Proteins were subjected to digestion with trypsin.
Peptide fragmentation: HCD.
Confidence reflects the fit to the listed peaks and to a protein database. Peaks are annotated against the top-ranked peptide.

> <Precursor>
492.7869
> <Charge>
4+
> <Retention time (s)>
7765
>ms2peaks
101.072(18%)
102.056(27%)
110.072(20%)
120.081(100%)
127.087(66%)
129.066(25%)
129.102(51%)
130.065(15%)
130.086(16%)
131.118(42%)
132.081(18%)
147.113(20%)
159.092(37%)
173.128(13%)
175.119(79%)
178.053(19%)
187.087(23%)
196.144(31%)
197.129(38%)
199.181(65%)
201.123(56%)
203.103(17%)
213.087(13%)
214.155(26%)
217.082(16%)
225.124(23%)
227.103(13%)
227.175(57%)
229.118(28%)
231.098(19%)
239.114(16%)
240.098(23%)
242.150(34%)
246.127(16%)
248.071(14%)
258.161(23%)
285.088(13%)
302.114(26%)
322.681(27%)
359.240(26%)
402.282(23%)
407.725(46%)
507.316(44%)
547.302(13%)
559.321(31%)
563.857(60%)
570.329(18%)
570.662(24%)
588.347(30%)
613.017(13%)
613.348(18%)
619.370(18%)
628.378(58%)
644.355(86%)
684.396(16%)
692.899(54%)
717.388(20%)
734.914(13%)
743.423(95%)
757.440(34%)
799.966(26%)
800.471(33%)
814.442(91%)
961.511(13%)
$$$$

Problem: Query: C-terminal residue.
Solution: Arginine (R).

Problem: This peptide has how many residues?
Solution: The peptide has 17 residues.

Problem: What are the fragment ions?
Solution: 175.119 y1 +R, 359.240 y3 +IA, 559.321 y5 +AE, 507.316 y9++, 563.857 y10++ +I, 628.378 y11++ +E, 692.899 y12++ +E, 743.423 y13++ +T, 799.966 y14++ +L, 242.150 b2 +IQ, 619.370 y11-H2O++, 734.914 y13-NH3++, 225.124 b2-NH3, 214.155 a2, 101.072 immonium Q, 102.056 immonium E, 800.471 y14++ iso1

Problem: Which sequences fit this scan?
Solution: IQQLTEEIGRLKAEIAR
Confidence: almost certain

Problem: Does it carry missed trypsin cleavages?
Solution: Yes, 2: after R10 and K12.

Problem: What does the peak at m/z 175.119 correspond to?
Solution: Peak m/z 175.119 -> y1: the last residue (R), charge 1+.

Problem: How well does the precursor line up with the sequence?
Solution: The m/z calculates to 492.7864, so the error is +1.1 ppm.

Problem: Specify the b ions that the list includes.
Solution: b2.